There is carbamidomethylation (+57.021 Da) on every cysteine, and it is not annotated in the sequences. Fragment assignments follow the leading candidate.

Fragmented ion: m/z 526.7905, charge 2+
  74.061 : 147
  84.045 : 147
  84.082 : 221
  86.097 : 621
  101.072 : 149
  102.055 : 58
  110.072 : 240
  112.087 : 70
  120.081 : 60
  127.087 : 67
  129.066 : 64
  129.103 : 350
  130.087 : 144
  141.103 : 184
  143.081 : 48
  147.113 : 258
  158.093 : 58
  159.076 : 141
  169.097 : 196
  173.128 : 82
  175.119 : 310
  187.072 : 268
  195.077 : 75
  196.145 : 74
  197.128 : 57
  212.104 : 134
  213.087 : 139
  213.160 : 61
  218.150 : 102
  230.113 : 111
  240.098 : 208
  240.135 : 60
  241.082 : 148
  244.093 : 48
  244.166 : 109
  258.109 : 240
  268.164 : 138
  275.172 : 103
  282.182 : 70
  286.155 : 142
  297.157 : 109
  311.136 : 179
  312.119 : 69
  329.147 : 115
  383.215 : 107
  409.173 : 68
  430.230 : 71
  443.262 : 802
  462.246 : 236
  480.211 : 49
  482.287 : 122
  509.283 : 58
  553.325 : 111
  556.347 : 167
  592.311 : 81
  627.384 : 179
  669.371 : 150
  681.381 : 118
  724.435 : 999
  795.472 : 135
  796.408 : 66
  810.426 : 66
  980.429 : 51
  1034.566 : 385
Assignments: {"E-H2O immonium": 84.045, "K-NH3 immonium": 84.082, "L/I immonium": 86.097, "a1": 101.072, "E immonium": 102.055, "internal AG": 129.066, "y1-H2O": 129.103, "y1-NH3": 130.087, "internal AP-CO": 141.103, "y1": 147.113, "internal AP": 169.097, "y2": 218.150, "a2": 230.113, "b2-H2O": 240.098, "internal APA": 240.135, "b2-NH3": 241.082, "b2": 258.109, "y3": 275.172, "internal PAL": 282.182, "internal PAGA": 297.157, "b3-H2O": 311.136, "b3-NH3": 312.119, "b3": 329.147, "b4-NH3": 409.173, "y5": 443.262, "b5-NH3": 480.211, "y6": 556.347, "b6-H2O": 592.311, "y7": 627.384, "y8": 724.435, "y9": 795.472}
Leading candidate: QEAPALPAGAK
ID confidence: near certain, 99%
Mods: none | Elemental formula: C46H77N13O15 | Calculated mass: 1051.5662 Da | Error: +0.2 ppm | Backbone bonds with an ion: 8 of 10 | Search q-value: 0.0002 | Organism: Streptomyces rimosus | Precursor neutral mass: 1051.566 Da | Residues the ladder does not order: Q1-E2, P7-A8

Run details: The sample was prepared from Streptomyces rimosus subsp. rimosus. Conditions of this sample: material: cells. The protease here was trypsin. The data come from Q Exactive HF. The software merged each recognised isotope cluster into one peak at charge 1.